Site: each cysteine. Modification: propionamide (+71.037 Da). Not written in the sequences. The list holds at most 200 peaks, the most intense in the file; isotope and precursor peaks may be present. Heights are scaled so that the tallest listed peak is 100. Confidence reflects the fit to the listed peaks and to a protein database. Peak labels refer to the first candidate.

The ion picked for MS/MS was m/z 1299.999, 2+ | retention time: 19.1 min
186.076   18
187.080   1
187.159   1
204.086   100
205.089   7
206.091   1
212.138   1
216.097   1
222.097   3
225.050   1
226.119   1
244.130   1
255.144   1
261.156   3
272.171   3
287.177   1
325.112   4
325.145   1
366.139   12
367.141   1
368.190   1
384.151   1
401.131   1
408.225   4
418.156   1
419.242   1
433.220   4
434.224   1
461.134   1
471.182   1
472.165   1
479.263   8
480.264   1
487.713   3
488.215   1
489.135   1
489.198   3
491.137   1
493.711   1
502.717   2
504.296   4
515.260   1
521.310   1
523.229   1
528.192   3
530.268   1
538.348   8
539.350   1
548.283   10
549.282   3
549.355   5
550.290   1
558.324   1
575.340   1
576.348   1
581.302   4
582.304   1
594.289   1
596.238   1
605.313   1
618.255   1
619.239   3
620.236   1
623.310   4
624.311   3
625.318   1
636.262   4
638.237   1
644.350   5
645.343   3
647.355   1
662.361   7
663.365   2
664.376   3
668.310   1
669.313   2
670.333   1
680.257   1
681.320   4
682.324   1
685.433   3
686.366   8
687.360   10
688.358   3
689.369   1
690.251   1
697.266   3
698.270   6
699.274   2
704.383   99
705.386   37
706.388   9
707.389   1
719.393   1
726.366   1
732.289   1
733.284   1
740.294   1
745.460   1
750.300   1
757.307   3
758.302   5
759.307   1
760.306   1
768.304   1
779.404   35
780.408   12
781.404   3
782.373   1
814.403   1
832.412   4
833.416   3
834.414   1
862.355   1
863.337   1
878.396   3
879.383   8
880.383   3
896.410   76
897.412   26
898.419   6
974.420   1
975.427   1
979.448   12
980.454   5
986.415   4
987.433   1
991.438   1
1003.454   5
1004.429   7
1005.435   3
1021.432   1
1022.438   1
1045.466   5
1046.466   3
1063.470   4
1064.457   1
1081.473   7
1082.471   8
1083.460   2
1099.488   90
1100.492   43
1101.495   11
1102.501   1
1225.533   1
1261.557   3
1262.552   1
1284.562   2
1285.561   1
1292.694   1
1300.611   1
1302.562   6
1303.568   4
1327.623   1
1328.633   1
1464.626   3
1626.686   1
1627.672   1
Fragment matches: y2 +NK 261.156, y3 +F 408.225, y4 +A 479.263, y5 +D 594.289, y6 +S 681.320, y7 +T 782.373, b4 418.156, b5 +A 489.198, b6 +F 636.262, b7 +N 750.300, b5-H2O 471.182, b6-NH3 619.239, b7-NH3 733.284, ox HexNAc-H2O 186.076, ox HexNAc 204.086, ox HexHexNAc 366.139, ox Hex2HexNAc 528.192, Y0 896.410, Y1 1099.488, Y2 1302.562, Y3 1464.626, Y4 1626.686, ox HexNAc-H2O isotope 187.080, ox HexNAc isotope 205.089, ox HexNAc 2nd isotope 206.091, ox HexHexNAc isotope 367.141, y4 isotope 480.264, y6 isotope 682.324, Y0 isotope 897.412, Y0 2nd isotope 898.419, Y1 isotope 1100.492, Y1 2nd isotope 1101.495, Y1 3rd isotope 1102.501, Y2 isotope 1303.568
First choice: N(HexNAc2Hex8)TSDAFNK
Confidence in the match: 90%
Mods: an N-glycan of composition HexNAc2Hex8 on N1 | Share of listed intensity explained: 49% | Backbone bonds with an ion: 7 of 7 | Protein's organism: Saccharomyces cerevisiae | Observed mass: 2597.983 Da

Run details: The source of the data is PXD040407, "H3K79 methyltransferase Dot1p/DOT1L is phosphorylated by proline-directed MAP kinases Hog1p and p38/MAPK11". Biological source: Saccharomyces cerevisiae. Peptides analysed by nano-LC-MS/MS with HCD on an Orbitrap (Q Exactive). Experimental condition: material: purified Dot1p protein (gel band). Enzyme: trypsin. Which instrument? Q Exactive HF.